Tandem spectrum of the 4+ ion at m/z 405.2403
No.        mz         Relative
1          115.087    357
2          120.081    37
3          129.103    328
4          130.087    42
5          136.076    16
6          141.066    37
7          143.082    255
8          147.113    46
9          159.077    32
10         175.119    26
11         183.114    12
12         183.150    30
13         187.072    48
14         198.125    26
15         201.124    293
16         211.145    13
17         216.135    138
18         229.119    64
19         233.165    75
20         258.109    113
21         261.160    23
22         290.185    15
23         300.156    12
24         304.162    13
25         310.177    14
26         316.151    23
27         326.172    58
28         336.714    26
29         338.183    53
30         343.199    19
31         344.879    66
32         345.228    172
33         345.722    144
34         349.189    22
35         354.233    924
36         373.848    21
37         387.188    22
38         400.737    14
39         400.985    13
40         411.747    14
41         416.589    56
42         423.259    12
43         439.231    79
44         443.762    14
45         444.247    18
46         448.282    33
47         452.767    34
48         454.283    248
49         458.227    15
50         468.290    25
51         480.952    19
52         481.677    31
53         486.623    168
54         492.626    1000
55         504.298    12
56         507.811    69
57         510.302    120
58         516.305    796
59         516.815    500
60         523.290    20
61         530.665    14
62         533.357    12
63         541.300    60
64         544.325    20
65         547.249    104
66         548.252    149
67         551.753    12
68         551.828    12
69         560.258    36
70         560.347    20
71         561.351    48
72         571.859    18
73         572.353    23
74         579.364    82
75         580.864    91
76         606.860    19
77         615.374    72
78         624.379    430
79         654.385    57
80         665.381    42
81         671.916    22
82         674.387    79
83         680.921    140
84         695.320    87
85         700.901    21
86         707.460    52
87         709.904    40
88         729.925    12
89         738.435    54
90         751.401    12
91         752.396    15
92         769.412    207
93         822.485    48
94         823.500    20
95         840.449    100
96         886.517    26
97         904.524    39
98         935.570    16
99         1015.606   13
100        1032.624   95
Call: AADLSKPIDKRIYK, 99%
Modified residues: none
Precursor error: +4.4 ppm
Intensity explained: 76%
Residues whose order the peaks leave open: none
Peaks accounted for:
mz,ion
115.087,a2
129.103,y1-18
130.087,y1-17
136.076,Imm-Y
143.082,b2
147.113,y1
159.077,int. AD-28
183.114,int. LS-18
183.150,int. PI-28
187.072,int. AD
198.125,int. SK-18
201.124,int. LS
211.145,int. PI
216.135,int. SK
229.119,int. DL
258.109,b3
290.185,y4^2
300.156,int. ADL
310.177,y2
316.151,int. DLS
326.172,int. PID
344.879,y8^3
345.722,y5-17^2
354.233,y5^2
387.188,int. ADLS
400.737,precursor-18^4
400.985,precursor-17^4
411.747,y6^2
416.589,y10^3
423.259,y3
444.247,int. DLSK
454.283,y11^3
458.227,b5
468.290,y7^2
492.626,y12^3
507.811,y8-18^2
516.305,y13^3
516.815,y8^2
561.351,y4-18
571.859,y9-18^2
572.353,y9-17^2
579.364,y4
580.864,y9^2
615.374,y10-18^2
624.379,y10^2
671.916,y11-18^2
680.921,y11^2
707.460,y5
729.925,y12-17^2
738.435,y12^2
822.485,y6
935.570,y7
1015.606,y8-17
1032.624,y8

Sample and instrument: The biological material was derived from Homo sapiens. Digestion was done with trypsin. Fragmentation: HCD.